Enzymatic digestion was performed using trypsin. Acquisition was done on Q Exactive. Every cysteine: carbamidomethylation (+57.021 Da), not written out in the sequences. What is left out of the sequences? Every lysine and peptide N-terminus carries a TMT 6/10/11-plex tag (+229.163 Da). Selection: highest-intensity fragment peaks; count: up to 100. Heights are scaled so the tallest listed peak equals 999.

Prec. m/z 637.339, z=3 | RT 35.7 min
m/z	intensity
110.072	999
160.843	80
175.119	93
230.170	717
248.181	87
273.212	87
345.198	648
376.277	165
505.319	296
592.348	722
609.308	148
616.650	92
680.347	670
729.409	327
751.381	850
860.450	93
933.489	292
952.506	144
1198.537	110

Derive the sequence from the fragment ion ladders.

With m/z 637.339 and charge 3+, the precursor has a neutral mass of 1908.995 Da.

The y ladder begins at 19.018 (water plus a proton) and is read from the C-terminus:
y1 376.277: +357.259 = K(+229.16)
y2 505.319: +129.042 = E
y3 592.348: +87.029 = S
y4 729.409: +137.061 = H
y5 860.450: +131.041 = M
Last y ion to MH+: 1049.55 = an unread stretch

The b series goes from the N-terminus, and its starting value is a proton (1.007):
b1 345.198: +344.191 = tentatively D, after taking off the terminal +229.16
b3 609.308: +264.110 = a gap that could be T + Y
b4 680.347: +71.039 = A
b5 751.381: +71.034 = A

From b 751.381, y 860.450 and the neutral mass: 299.18 = a gap that could be L/I + W

Together the steps give <344.191><264.110>AA<299.18>MHSEK, with each open stretch written as its mass.

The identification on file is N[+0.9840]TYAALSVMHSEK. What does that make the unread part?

344.191 Da is [+229.1629]-N[+0.9840], whose residues add up to 344.190.
264.110 Da is TY, whose residues add up to 264.111.
299.18 Da is LSV, whose residues add up to 299.185.
Its calculated mass is 1909.002 Da, and the precursor gives 1908.995.

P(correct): 99%
Peak annotations:
ion	m/z
y1	376.277
y2	505.319
y3	592.348
y4	729.409
y5	860.450
b1	345.198
b3	609.308
b4	680.347
b5	751.381
b7-H2O	933.489
imm(H)	110.072
intact tag	230.170